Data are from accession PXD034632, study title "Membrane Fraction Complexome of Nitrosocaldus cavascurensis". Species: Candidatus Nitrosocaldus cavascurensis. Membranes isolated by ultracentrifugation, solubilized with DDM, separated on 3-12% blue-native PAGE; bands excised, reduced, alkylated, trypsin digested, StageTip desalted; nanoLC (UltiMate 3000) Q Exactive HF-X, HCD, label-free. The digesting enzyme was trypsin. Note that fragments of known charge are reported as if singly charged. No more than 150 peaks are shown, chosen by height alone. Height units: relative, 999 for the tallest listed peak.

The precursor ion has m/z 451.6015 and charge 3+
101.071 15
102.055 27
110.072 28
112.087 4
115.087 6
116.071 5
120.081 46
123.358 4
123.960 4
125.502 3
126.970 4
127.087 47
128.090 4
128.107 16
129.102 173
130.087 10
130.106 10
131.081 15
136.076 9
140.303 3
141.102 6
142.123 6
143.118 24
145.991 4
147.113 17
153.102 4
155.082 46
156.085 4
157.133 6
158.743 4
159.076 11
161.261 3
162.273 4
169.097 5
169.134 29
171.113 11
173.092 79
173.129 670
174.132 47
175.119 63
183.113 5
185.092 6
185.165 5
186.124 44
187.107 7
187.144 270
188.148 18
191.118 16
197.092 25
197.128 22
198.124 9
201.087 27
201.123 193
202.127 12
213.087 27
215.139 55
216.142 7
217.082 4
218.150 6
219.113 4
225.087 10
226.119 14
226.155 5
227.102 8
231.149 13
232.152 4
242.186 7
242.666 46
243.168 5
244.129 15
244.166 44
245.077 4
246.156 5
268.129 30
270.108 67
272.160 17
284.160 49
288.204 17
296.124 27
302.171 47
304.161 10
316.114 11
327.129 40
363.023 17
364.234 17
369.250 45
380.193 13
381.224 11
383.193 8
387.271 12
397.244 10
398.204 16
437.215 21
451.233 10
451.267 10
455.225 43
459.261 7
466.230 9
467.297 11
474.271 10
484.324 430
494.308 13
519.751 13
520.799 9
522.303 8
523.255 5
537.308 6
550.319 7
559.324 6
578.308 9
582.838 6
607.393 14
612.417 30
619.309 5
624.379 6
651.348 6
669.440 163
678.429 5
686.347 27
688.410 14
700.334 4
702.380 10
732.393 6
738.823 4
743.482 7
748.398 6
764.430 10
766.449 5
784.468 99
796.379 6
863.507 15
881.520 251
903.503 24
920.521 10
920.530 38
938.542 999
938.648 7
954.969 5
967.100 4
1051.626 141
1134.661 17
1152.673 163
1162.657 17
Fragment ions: 175.12 (y1+ +R), 288.20 (y2+ +I), 387.27 (y3+ +V), 484.32 (y4+ +P), 242.67 (y4++), 612.42 (y5+ +K), 669.44 (y6+ +G), 784.47 (y7+ +D), 881.52 (y8+ +P), 938.54 (y9+ +G), 1051.63 (y10+ +I), 1152.67 (y11+ +T), 201.12 (b2+ +SL), 302.17 (b3+ +T), 467.30 (y4-NH3+), 766.45 (y7-H2O+), 863.51 (y8-H2O+), 920.53 (y9-H2O+), 1134.66 (y11-H2O+), 624.38 (y12-H2O++), 183.11 (b2-H2O+), 284.16 (b3-H2O+), 397.24 (b4-H2O+), 173.13 (a2+), 127.09 (GP-CO internal), 143.12 (IG-CO internal), 155.08 (GP internal), 169.13 (PV-CO internal), 171.11 (IG internal), 185.09 (PD-CO internal), 186.12 (GK internal), 187.14 (LT-CO internal), 197.13 (PV internal), 213.09 (PD internal), 215.14 (LT internal), 226.16 (KP internal), 270.11 (GPD internal), 272.16 (TIG internal), 327.13 (GPDG internal), 383.19 (IGPD internal), 398.20 (PDGK internal), 112.09 (imm R-NH3), 128.09 (GP-CO internal M+1), 156.09 (GP internal M+1), 174.13 (a2+ M+1), 188.15 (LT-CO internal M+1), 202.13 (b2+ M+1), 216.14 (LT internal M+1), 243.17 (y4++ M+1)
Interpretation: SLTIGPDGKPVIR, 0.99
Chemical formula: C60H105N17O18
Calculated mass: 1351.7823 Da
Precursor error: +0.2 ppm
Bond coverage: 11 of 12
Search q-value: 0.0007
Protein match: Small heat shock protein HSP20 (NCAV_0041, A0A2K5ANM0)
Protein positions: 73-85
Taxon: Candidatus Nitrosocaldus
Order not fixed by the main ion series: S1-L2